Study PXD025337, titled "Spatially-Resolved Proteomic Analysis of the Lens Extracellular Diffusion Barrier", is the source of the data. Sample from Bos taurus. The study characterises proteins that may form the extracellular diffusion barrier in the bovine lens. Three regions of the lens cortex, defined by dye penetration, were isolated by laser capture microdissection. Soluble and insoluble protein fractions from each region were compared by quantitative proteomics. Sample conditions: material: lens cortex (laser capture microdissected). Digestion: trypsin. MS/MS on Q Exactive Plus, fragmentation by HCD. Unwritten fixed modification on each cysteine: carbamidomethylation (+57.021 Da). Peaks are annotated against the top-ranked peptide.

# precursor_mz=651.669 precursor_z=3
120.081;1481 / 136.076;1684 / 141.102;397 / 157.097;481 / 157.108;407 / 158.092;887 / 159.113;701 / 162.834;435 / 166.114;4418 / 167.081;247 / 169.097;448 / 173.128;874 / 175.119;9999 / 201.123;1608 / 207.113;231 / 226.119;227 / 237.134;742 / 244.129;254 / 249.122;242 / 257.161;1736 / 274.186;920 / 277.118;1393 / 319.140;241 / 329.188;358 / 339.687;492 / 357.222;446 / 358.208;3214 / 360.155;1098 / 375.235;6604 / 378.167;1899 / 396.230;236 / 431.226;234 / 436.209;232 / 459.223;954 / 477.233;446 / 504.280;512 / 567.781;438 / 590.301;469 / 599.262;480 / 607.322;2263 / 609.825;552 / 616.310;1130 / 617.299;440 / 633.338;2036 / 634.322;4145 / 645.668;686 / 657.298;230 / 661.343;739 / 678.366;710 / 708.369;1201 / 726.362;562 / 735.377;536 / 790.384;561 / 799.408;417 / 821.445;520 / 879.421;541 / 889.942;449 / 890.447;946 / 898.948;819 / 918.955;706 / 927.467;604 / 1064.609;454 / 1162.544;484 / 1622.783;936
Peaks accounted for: 120.08 = imm(F) | 157.10 = b2 | 157.11 = y1-H2O | 158.09 = y1-NH3 | 166.11 = y2²⁺ | 173.13 = internal-SI-CO | 175.12 = y1 | 201.12 = internal-SI | 226.12 = b3-H2O | 244.13 = b3 | 249.12 = internal-FE-CO | 277.12 = internal-FE | 339.69 = y5²⁺ | 396.23 = y6²⁺ | 590.30 = y4-NH3 | 607.32 = y4 | 609.83 = y10²⁺ | 645.67 = parent-H2O³⁺ | 661.34 = y5-NH3 | 678.37 = y5 | 726.36 = y12-NH3²⁺ | 735.38 = b7 | 790.38 = y13-NH3²⁺ | 879.42 = b9 | 889.94 = b16²⁺ | 890.45 = y15-NH3²⁺ | 898.95 = y15²⁺ | 918.96 = y16-NH3²⁺ | 927.47 = y16²⁺ | 1162.54 = b11 | 1622.78 = b15
Proposed peptide: VGSIQVESGPWLAFERR and a sodium ion in place of a proton (+21.982 Da), position not fixed by the fragments, probability 0.90
Organism: Bos taurus